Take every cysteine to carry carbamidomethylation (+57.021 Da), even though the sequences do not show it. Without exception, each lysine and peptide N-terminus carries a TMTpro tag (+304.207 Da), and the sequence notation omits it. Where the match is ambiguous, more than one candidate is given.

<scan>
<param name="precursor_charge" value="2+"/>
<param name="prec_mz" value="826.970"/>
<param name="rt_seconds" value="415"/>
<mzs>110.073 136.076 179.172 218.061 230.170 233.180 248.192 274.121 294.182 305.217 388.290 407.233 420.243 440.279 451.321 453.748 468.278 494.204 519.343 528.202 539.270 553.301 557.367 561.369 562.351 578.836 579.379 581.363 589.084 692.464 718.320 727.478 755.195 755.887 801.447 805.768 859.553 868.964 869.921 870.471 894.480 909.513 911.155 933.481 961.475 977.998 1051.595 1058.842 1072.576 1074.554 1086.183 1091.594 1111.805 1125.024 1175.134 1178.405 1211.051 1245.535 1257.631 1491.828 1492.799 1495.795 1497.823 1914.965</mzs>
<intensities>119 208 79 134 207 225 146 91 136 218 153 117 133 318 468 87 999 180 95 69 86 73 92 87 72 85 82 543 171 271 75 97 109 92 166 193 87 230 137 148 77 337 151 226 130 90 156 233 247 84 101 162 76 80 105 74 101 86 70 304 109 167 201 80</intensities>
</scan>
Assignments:
mz,ion
136.08,imm. Y
305.22,cleaved tag
440.28,a1
451.32,y1
468.28,b1
494.20,internal IYGC
561.37,y2-H2O
562.35,y2-NH3
579.38,y2
581.36,b2
692.46,y3
801.45,b4
909.51,y5
933.48,a5
961.48,b5
1072.58,y6
1074.55,b6
Match: YIYGCLQK, 99%
Elemental formula: C64[13C]14H123N13[15N]4O19S
Protein match: Ras GTPase-activating protein 1 (RASA1, P20936)
Measured neutral mass: 1651.925 Da

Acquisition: This one is from Homo sapiens. Sample details: run type: fraction series; material: spinal cord tissue; extract: high-pH reversed-phase peptide fraction; fraction: 23. The peptides come from proteins digested with trypsin. Peptides were fragmented with HCD and the spectra were recorded on Orbitrap Astral.